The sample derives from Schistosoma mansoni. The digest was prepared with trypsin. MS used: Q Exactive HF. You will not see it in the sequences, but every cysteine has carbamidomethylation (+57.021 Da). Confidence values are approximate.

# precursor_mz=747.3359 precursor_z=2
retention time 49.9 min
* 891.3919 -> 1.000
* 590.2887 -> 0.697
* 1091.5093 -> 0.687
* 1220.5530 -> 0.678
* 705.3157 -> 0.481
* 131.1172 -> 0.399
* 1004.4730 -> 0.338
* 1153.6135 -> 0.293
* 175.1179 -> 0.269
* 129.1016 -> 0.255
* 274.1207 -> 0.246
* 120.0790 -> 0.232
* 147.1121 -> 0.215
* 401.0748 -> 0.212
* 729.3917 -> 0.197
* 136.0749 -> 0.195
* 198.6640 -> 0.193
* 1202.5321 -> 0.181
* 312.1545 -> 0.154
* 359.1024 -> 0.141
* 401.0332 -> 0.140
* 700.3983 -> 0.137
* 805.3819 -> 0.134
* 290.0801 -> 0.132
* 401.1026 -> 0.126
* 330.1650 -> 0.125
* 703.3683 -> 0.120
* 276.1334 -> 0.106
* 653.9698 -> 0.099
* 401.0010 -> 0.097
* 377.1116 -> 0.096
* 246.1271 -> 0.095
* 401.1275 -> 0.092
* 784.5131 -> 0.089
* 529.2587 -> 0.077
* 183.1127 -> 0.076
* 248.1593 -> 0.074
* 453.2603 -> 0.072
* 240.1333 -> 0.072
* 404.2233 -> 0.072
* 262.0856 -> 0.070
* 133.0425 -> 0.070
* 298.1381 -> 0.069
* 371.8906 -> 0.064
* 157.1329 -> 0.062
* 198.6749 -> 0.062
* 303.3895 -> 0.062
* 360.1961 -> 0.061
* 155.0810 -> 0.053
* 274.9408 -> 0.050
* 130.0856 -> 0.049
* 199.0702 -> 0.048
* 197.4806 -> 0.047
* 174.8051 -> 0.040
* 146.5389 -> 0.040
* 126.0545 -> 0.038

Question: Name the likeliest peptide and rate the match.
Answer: LCESLWDTEANR, firm, 99%

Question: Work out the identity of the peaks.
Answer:
| m/z | ion |
|---|---|
| 175.12 | y_1 |
| 360.20 | y_3 |
| 590.29 | y_5 |
| 705.32 | y_6 |
| 891.39 | y_7 |
| 1004.47 | y_8 |
| 1091.51 | y_9 |
| 1220.55 | y_10 |
| 274.12 | b_2 |
| 1202.53 | y_10-18 |
| 246.13 | a_2 |
| 262.09 | internal CE-28 |
| 290.08 | internal CE |
| 312.15 | internal ESL-18 |
| 330.17 | internal ESL |
| 359.10 | internal CES-18 |
| 377.11 | internal CES |
| 133.04 | C(cam) immonium |

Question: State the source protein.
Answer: Phosphodiesterase (A0A3Q0KMK5), residues 204 to 215; it is shared, with other genes numbering 1.

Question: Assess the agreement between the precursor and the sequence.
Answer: m/z (calc) = 747.3381; error = -2.9 ppm.